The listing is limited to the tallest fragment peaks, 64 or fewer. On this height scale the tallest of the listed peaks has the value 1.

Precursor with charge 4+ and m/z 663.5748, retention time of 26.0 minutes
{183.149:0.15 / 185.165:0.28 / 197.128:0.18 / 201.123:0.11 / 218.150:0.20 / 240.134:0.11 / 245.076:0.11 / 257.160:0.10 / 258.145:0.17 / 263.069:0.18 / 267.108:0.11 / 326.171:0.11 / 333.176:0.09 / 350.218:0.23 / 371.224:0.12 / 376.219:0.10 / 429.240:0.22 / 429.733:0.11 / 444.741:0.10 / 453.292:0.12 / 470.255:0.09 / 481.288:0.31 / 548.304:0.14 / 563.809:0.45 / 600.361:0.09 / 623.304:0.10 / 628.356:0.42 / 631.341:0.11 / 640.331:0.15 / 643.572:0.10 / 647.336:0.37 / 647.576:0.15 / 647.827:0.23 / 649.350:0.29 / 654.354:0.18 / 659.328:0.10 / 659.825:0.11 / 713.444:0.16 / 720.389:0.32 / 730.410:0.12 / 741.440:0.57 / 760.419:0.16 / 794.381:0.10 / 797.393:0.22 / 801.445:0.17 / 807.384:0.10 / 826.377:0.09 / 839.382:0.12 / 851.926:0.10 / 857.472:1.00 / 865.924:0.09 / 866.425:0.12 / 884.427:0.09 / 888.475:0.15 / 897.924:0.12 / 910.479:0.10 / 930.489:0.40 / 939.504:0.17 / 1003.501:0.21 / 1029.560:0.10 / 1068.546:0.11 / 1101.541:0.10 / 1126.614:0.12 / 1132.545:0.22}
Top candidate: VIHENFGIVEGLM(ox)TTVHATTATQK with a calcium ion in place of two protons (+37.947 Da) (unlocalised)
Chance of being right: 40%
Peak annotations: {"y7": 720.389, "y6": 649.350, "a2": 185.165, "b3": 350.218, "p-CH4SO^4 M+1": 647.827, "b7": 797.393, "y2-NH3": 258.145, "p-CH4SO^4": 647.576, "y5": 548.304, "b16^2": 897.924, "b15-H2O^2": 839.382, "y6-H2O": 631.341, "b4^2": 240.134, "y2-H2O": 257.160, "y3": 376.219, "b8": 910.479, "p^3": 884.427}

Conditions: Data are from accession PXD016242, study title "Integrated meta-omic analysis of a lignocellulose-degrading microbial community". Experimental condition: organism: SEM1b microbial consortium (Ruminiclostridium thermocellum, Coprothermobacter proteolyticus, Methanothermobacter thermautotrophicus and others); material: cells from culture; medium: spruce cellulose medium; time: 13 h. Enzyme: trypsin. The fragmentation method was HCD, and the measurements were made on Q Exactive.